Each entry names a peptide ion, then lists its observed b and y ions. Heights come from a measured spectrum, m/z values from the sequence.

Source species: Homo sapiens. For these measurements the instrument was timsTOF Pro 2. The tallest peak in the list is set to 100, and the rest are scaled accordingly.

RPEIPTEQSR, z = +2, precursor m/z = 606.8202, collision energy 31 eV
383.204   100 [b3]
1038.521   92 [b9]
717.353   86 [y6]
959.479   72 [y8]
496.288   68 [b4]
519.252   66 [y4]
951.489   66 [b8]
694.388   59 [b6]
830.437   57 [y7]
823.431   54 [b7]
1056.532   14 [y9]

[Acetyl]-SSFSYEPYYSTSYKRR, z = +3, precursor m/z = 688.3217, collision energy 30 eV
850.407   100 [y13++]
660.838   89 [y10++]
967.458   80 [y15++]
806.891   65 [y12++]
614.246   64 [b5]
612.312   60 [y9++]
743.288   48 [b6]
725.360   37 [y11++]
451.182   34 [b4]

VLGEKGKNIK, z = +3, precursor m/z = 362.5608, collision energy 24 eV
559.356   100 [y5]
687.451   76 [y6]
437.261   46 [y8++]
493.803   45 [y9++]
873.515   33 [y8]
374.240   18 [y3]
260.197   16 [y2]
712.435   14 [b7]
816.494   14 [y7]
344.229   14 [y6++]
502.335   11 [y4]

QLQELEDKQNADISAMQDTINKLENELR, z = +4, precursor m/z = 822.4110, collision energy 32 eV
837.928   100 [y14++]
613.804   92 [b10++]
615.346   80 [y10++]
763.378   80 [b13++]
1193.563   71 [b21++]
649.323   69 [b11++]
802.409   68 [y13++]
856.405   66 [b7]
806.894   61 [b14++]
672.859   57 [y11++]
881.444   56 [y15++]
660.331   53 [y5]
706.836   52 [b12++]
242.150   37 [b2]
773.415   31 [y6]
1344.712   27 [y11]
901.510   26 [y7]
995.499   25 [y17++]
1031.018   23 [y18++]

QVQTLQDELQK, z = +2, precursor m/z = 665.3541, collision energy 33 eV
760.384   100 [y6]
1102.574   45 [y9]
356.193   33 [b3]
873.468   29 [y7]
275.171   27 [y2]
570.325   27 [b5]
228.134   26 [b2]
517.298   25 [y4]
457.241   24 [b4]
698.383   23 [b6]
1183.595   20 [b10]
1055.537   18 [b9]
632.325   14 [y5]
974.515   14 [y8]

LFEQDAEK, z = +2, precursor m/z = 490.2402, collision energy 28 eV
866.389   100 [y7]
719.321   61 [y6]
261.160   25 [b2]
462.219   19 [y4]
590.278   19 [y5]
347.193   15 [y3]
518.261   15 [b4]
633.288   10 [b5]
390.202   7 [b3]
704.325   3 [b6]

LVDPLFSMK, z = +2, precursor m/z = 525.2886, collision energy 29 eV
722.391   100 [y6]
837.417   98 [y7]
328.187   21 [b3]
213.160   20 [b2]
936.486   20 [y8]
685.392   18 [b6]
365.185   17 [y3]
512.254   16 [y4]
625.338   12 [y5]
425.239   12 [b4]
903.464   4 [b8]

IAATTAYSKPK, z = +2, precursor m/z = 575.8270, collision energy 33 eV
693.393   100 [y6]
895.488   88 [y8]
622.356   87 [y5]
1037.563   67 [y10]
966.525   61 [y9]
794.441   51 [y7]

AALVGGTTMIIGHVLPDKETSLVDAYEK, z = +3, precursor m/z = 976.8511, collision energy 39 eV
747.870   100 [y13++]
837.435   61 [y7]
355.234   47 [b4]
1180.114   45 [y21++]
1337.194   43 [y25++]
950.986   37 [y17++]
256.166   33 [b3]
802.413   33 [b9]
853.946   26 [y15++]
952.519   26 [b19++]
1393.736   21 [y26++]
804.412   21 [y14++]
1287.660   11 [y24++]

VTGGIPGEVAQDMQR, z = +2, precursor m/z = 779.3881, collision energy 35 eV
1130.526   100 [y10]
428.250   79 [b5]
810.436   50 [b9]
1009.531   38 [b11]
1243.610   38 [y11]
748.341   37 [y6]
881.473   32 [b10]
1300.631   31 [y12]
677.304   27 [y5]
1033.473   26 [y9]
434.218   20 [y3]
711.367   19 [b8]
847.409   16 [y7]

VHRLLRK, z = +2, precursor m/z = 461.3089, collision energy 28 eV
303.214   100 [y2]
393.236   81 [b3]
529.382   56 [y4]
506.320   53 [b4]
685.483   51 [y5]
619.404   47 [b5]
822.542   25 [y6]

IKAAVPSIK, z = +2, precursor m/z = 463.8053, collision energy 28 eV
685.424   100 [y7]
444.282   38 [y4]
667.414   25 [b7]
260.197   21 [y2]
347.229   14 [y3]
813.519   12 [y8]
543.350   9 [y5]
483.329   8 [b5]
384.261   8 [b4]
614.387   6 [y6]
242.186   5 [b2]

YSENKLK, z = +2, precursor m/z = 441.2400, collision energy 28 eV
718.409   100 [y6]
631.377   47 [y5]
502.335   20 [y4]
735.367   17 [b6]
251.103   15 [b2]
622.283   11 [b5]
260.197   7 [y2]
388.292   6 [y3]

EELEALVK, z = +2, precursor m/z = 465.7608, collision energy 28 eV
672.429   100 [y6]
559.345   81 [y5]
372.177   38 [b3]
359.265   36 [y3]
801.472   33 [y7]
430.302   32 [y4]
246.181   24 [y2]
259.092   18 [b2]
572.256   5 [b5]